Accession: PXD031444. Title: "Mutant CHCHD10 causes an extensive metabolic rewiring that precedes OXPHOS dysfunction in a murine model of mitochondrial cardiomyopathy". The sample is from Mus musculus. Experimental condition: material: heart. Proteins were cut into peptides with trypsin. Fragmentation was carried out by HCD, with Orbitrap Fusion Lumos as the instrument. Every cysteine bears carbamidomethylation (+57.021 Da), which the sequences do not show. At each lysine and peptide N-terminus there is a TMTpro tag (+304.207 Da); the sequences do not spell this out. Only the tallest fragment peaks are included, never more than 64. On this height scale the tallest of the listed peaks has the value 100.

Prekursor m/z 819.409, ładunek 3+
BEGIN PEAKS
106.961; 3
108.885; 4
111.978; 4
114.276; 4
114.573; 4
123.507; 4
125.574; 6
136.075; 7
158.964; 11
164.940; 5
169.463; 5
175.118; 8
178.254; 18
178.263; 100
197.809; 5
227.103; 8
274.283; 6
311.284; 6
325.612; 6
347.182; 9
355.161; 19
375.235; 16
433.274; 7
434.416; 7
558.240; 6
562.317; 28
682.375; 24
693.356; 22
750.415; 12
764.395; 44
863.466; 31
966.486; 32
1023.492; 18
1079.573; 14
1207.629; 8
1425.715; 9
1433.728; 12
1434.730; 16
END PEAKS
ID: QEMAVCPEQLSEFLDSLR (99%)
Chemical formula: C99[13C]7H171N25[15N]2O35S2 | Calculated mass: 2455.2048 Da | Bond coverage: 12 of 17 | Observed mass: 2455.205 Da
Marked peaks: 764.395 b4, 966.486 y8, 863.466 b5, 562.317 b2, 693.356 b3, 355.161 int PEQ, 1023.492 b6, 1434.730 y12+i, 375.235 y3, 1079.573 y9, 750.415 y6, 1433.728 y12, 1207.629 y10, 175.118 y1, 227.103 int PE, 433.274 b1